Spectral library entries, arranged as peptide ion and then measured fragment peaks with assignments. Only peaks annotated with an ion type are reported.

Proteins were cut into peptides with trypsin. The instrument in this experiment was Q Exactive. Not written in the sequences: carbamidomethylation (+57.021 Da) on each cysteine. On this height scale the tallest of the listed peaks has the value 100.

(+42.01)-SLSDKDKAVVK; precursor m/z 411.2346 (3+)
{173.13, 27} y3^2
{175.07, 6} SD-CO internal
{201.12, 7} LS internal
{203.07, 7} SD internal
{225.12, 19} b2-H2O
{228.17, 8} y2-H2O
{244.13, 15} DK internal
{246.18, 36} y2
{345.25, 11} y3
{372.23, 7} KDK internal
{414.23, 14} DKAV internal
{416.29, 18} y4
{446.19, 27} SDKD internal
{544.38, 21} y5
{641.40, 19} y6-H2O
{659.41, 54} y6
{770.48, 16} y7-NH3
{787.51, 52} y7
{902.53, 27} y8
{971.55, 19} y9-H2O
{989.57, 100} y9
{1102.64, 19} y10
Match confidence: almost certain, 99%

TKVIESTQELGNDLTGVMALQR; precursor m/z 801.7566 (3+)
{171.11, 4} LG internal
{175.12, 7} y1
{185.17, 2} VI-CO internal
{212.14, 2} b2-H2O
{213.16, 5} VI internal
{230.11, 3} TQ internal
{230.15, 7} b2
{242.15, 5} LQ internal
{286.15, 4} y2-NH3
{303.18, 5} y2
{329.22, 8} b3
{400.18, 7} LGND internal
{416.26, 6} y3
{442.30, 5} b4
{487.30, 9} y4
{571.35, 5} b5
{618.34, 37} y5
{717.41, 16} y6
{774.43, 75} y7
{875.48, 100} y8
{988.57, 10} y9
Match confidence: almost certain, 99%

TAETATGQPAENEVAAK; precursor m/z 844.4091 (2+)
{155.08, 2} b2-H2O
{169.10, 2} PA internal
{173.09, 23} b2
{201.09, 5} AE internal
{284.12, 10} b3-H2O
{287.13, 2} TGQ internal
{289.19, 5} y3
{298.14, 4} PAE internal
{302.13, 15} b3
{343.16, 3} NEV internal
{385.17, 4} b4-H2O
{388.26, 11} y4
{403.18, 4} b4
{412.18, 3} PAEN internal
{541.22, 11} PAENE internal
{631.35, 5} y6
{928.47, 100} y9
{1113.56, 13} y11
{1214.60, 14} y12
Match confidence: almost certain, 99%